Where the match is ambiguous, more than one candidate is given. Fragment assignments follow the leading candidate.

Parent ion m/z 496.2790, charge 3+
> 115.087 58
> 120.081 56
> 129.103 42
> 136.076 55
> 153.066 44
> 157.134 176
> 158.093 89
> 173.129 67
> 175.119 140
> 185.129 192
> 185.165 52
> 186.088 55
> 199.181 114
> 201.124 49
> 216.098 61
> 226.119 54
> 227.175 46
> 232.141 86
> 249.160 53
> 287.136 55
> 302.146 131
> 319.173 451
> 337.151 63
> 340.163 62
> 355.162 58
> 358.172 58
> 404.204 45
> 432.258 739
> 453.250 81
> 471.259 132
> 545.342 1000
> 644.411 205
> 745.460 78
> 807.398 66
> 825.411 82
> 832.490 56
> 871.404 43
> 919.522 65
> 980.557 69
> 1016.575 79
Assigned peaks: {"y_5": 545.342, "y_4": 432.258, "y_3": 319.173, "y_6": 644.411, "b_2": 185.129, "a_2": 157.134, "y_1": 175.119, "b_5": 471.259, "y_3-NH3": 302.146, "int(II-CO)": 199.181, "y_1-NH3": 158.093, "y_2": 232.141, "b_9-H2O": 825.411, "b_5-H2O": 453.250, "y_10": 1016.575, "y_7": 745.460, "int(TV-CO)": 173.129, "y_9": 919.522, "int(NT)": 216.098, "int(AANT)": 358.172, "y_8": 832.490, "int(ANT)": 287.136, "int(AN)": 186.088, "int(TV)": 201.124, "int(II)": 227.175}
Match: IAANTPSSTVIISGR
Confidence: 0.99
Chemical formula: C63H111N19O22
Matched intensity: 84%
Cleavages seen: 11 of 14
Neutral mass: 1485.815 Da

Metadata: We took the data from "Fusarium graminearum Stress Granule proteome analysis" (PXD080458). Sample: Fusarium graminearum. The sample: extract: stress granule-enriched fraction. The peptides result from digestion with trypsin. Instrument of acquisition: Q Exactive.